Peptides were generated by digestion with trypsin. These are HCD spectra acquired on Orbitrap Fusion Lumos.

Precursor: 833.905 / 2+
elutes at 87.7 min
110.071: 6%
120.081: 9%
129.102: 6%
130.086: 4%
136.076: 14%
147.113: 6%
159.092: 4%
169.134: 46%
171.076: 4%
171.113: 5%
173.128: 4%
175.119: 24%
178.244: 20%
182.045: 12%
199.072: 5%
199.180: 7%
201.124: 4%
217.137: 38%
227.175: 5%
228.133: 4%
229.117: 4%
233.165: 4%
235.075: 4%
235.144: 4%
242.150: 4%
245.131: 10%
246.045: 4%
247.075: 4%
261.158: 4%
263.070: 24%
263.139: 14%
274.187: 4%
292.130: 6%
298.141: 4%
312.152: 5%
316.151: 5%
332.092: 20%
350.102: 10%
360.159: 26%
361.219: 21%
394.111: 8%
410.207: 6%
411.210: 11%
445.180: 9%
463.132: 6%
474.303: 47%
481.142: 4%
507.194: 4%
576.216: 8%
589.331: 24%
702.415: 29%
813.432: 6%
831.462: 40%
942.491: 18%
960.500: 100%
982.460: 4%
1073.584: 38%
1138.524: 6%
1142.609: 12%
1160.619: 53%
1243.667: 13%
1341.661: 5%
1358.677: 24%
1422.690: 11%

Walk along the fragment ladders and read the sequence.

The neutral mass calculated from the precursor m/z 833.905 and charge 2+ is 1665.795 Da.

Reading the y ions from the C-terminus, with water plus a proton (19.018) as the start:
y1 175.119: +156.101 = R
y2 274.187: +99.068 = V
y3 361.219: +87.032 = S
y4 474.303: +113.084 = L/I
y5 589.331: +115.028 = D
y6 702.415: +113.084 = L/I
y7 831.462: +129.047 = E
y8 960.500: +129.038 = E
y9 1073.584: +113.084 = L/I
y10 1160.619: +87.035 = S
y12 1422.690: +262.071 = a gap (could be D + M(+15.99), or M + M, in either order)
Delta (MH+ - last y): 244.11 = a gap (could be F + P, or L/I + M, in either order)

In the b series, reading runs from the N-terminus and begins at a proton (1.007):
b2 245.131: +244.124 = a gap (could be F + P, or L/I + M, in either order)
b3 360.159: +115.028 = D
b4 507.194: +147.035 = M(+15.99)

Sequence with mass gaps: [gap 244.124]DM[+15.9949]SLEELDLSVR. Read L as L or I.

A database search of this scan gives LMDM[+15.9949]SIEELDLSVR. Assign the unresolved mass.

- LM: calculated 244.125, observed 244.124
The whole peptide comes to 1665.795 Da, against 1665.795 measured.

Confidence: 0.99
Annotated peaks: 960.500: y(8), 1160.619: y(10), 474.303: y(4), 831.462: y(7), 1073.584: y(9), 217.137: a(2), 702.415: y(6), 360.159: b(3), 175.119: y(1), 263.070: internal DM[+15.9949], 1358.677: y(12)-64, 589.331: y(5), 361.219: y(3), 332.092: internal DM[+15.9949]S-18, 942.491: y(8)-18, 1142.609: y(10)-18, 1422.690: y(12), 350.102: internal DM[+15.9949]S, 245.131: b(2), 394.111: internal MDM[+15.9949], 576.216: b(5)-18, 316.151: internal DLS, 201.124: internal SI, 298.141: internal DLS-18, 507.194: b(4), 481.142: internal MDM[+15.9949]S, 247.075: internal MD, 173.128: internal SI-28, 229.117: internal LD, 274.187: y(2), 235.075: internal M[+15.9949]S